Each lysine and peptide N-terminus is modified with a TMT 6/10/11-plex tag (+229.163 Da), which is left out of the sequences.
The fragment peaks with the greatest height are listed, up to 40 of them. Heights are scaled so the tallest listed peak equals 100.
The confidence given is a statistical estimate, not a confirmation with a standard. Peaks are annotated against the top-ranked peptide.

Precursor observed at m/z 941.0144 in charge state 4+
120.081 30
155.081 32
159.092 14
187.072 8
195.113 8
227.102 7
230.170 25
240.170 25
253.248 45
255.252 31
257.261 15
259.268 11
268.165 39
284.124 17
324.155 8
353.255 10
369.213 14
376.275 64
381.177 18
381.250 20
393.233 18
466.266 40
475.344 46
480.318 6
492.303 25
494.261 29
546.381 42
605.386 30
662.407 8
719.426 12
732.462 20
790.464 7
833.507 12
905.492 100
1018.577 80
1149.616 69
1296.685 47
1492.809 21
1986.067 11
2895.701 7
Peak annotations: Imm-F (120.08), internal-PG (155.08), Imm-W (159.09), internal-AD (187.07), internal-PP (195.11), internal-PE (227.10), tag ion (230.17), internal-PGI (268.17), internal-PEG (284.12), internal-PPE (324.16), y1 (376.28), internal-PPEG (381.18), internal-PGIL (381.25), b1 (393.23), y2 (475.34), internal-PGILV (480.32), b2 (492.30), internal-PPEGL (494.26), y3 (546.38), b3 (605.39), b4 (662.41), b5 (719.43), y4 (732.46), b6 (790.46), y5 (833.51), b7 (905.49), b8 (1018.58), b9 (1149.62), b10 (1296.69), y12 (1492.81), y17 (1986.07)
Likeliest peptide: YVIGGADLMFPGILVPPEGLPSFAAGETWAVK, 99%
Theoretical neutral mass: 3760.0356 Da
Precursor error: -1.9 ppm
Share of listed intensity explained: 82%
Source protein: SUI1 domain-containing protein (KIW84_076237, A0A9D4VVZ4)
Protein's organism: Pisum sativum
Precursor neutral mass: 3760.028 Da

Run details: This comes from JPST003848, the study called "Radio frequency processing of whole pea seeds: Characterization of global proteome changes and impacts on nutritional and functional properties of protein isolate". This one is from Lathyrus oleraceus subsp. oleraceus. Sample conditions: material: seed protein isolate. Enzyme used for proteolysis: trypsin. The experiment used Q Exactive as its mass spectrometer.